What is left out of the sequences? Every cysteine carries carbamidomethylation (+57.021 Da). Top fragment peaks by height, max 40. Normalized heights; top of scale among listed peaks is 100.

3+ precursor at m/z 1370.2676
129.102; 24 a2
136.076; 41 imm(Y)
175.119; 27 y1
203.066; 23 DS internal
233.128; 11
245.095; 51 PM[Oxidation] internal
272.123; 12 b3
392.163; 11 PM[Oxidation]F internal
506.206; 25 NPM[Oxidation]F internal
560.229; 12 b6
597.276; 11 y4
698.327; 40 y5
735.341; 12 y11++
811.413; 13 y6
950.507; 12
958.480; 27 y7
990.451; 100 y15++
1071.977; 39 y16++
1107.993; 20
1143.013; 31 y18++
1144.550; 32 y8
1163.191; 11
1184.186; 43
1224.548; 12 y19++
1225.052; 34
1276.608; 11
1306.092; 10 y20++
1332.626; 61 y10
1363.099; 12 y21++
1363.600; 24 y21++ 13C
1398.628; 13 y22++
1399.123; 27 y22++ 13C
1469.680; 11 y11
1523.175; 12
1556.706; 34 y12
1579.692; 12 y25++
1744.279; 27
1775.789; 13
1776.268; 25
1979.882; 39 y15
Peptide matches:
1. GVDSSNPM[Oxidation]FNTFANYYAAYPYYSHGMWFITQMYR, probability 0.99
Mods: oxidation on M8
Chemical formula: C191H254N44O53S3
Monoisotopic mass: 4107.7695 Da
Error: +2.8 ppm
Matched intensity: 78%
Measured neutral mass: 4107.781 Da
Order not shown by the fragments: G1-D3, S4-N6, P7-F9, N10-F12, P20-Y22, G25-M26, Q31-Y33

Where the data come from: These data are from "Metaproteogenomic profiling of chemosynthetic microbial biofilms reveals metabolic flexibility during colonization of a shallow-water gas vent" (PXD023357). Experimental condition: organism: microbial mat metagenome (Epsilon- and Gammaproteobacteria); material: filamentous microbial biofilm; setting: shallow-water marine gas vent, about 3 m depth; extract: total protein, Laemmli buffer and urea, in-gel trypsin digest; method: label-free nanoLC-MS/MS, C18, Q Exactive HF, data-dependent acquisition. Protease for the digest: trypsin.